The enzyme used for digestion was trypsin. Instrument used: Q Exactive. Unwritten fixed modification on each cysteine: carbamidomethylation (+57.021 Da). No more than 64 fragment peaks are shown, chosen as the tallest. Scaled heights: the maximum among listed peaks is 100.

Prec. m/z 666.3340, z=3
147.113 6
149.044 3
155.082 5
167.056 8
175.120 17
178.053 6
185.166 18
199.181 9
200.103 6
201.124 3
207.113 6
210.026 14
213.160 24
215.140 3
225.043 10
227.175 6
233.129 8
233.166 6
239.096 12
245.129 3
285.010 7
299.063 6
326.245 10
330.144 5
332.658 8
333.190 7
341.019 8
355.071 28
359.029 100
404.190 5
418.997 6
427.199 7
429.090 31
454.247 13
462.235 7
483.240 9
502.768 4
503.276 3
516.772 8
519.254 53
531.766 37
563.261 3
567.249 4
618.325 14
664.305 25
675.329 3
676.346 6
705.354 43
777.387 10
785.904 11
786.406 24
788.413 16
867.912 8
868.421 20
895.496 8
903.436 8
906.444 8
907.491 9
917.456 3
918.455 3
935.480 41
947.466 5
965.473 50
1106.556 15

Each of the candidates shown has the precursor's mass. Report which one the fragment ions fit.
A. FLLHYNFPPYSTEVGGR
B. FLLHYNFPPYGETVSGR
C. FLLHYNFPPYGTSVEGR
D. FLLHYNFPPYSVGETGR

D: FLLHYNFPPYSVGETGR. Count the b and y ions that match: 10 for A, 10 for B, 10 for C and 13 for D.

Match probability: 0.99
Peak identities:
175.120  y(1)
233.166  a(2)
333.190  y(3)
462.235  y(4)
483.240  y(9)++
516.772  b(8)++
519.254  y(5)
531.766  y(10)++
618.325  y(6)
705.354  y(7)
788.413  b(6)
868.421  y(8)
903.436  b(16)-NH3++
907.491  a(7)
918.455  b(7)-NH3
935.480  b(7)
947.466  y(9)-H2O
965.473  y(9)